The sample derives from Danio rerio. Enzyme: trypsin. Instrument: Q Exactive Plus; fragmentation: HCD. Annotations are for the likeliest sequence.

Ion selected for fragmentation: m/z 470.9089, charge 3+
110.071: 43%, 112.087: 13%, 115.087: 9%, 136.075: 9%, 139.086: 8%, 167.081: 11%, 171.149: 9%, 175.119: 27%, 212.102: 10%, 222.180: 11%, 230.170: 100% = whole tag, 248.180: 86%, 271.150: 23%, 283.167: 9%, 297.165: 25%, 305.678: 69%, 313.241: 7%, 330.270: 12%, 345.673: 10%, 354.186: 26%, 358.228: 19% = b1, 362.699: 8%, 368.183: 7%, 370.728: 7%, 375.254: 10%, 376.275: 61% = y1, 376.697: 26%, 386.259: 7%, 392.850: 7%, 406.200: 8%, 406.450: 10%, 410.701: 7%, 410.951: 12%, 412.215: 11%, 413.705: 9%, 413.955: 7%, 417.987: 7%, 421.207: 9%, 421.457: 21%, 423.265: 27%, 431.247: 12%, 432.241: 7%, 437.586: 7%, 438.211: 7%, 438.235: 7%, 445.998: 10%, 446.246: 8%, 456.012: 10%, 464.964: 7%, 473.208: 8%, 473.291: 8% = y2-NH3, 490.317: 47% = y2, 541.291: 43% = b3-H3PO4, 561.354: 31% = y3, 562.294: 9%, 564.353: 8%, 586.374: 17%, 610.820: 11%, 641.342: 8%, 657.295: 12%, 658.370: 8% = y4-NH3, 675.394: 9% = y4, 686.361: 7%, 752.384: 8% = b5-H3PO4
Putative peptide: (+229.16)-QNS(+79.97)PNANK(+229.16), 0.99
Matched intensity: 30%; Bond coverage: 5 of 7; From protein: Ataxin-2 (atxn2, A2CF31); Position in protein: 540-547; Order taken from the database: N2-P4